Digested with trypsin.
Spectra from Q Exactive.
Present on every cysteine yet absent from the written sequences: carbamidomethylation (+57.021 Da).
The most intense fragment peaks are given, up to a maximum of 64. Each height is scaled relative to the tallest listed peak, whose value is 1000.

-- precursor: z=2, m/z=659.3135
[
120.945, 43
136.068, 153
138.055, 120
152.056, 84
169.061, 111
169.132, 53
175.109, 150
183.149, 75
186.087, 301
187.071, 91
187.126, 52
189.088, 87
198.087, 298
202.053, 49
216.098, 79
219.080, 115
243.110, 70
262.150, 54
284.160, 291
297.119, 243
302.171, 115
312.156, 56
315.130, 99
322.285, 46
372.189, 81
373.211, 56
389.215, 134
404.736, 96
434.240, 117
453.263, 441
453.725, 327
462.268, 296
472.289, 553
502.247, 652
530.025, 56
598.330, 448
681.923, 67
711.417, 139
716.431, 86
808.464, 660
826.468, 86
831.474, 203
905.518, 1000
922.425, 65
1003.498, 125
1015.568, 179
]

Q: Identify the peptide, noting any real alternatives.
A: (+42.01)-GSQPPLGS(+79.97)PLSR (very strong)

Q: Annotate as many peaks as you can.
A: 262.150 (y2); 472.289 (y4); 453.725 (y8++); 1003.498 (y9); 502.247 (y9++); 187.071 (b2); 315.130 (b3); 598.330 (y6-H3PO4); 711.417 (y7-H3PO4); 808.464 (y8-H3PO4); 404.736 (y8-H3PO4++); 905.518 (y9-H3PO4); 453.263 (y9-H3PO4++); 169.061 (b2-H2O); 297.119 (b3-H2O); 198.087 (int(SQ-H2O)); 216.098 (int(SQ))

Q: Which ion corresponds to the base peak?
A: Ion y9-H3PO4 is the peak at m/z 905.518: the last 9 residues (PPLGSPLSR), charge 1+ after loss of phosphoric acid.

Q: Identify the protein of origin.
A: E3 ubiquitin-protein ligase Topors (TOPORS, Q9NS56), residues 2 to 13.

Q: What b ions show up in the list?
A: b2 and b3.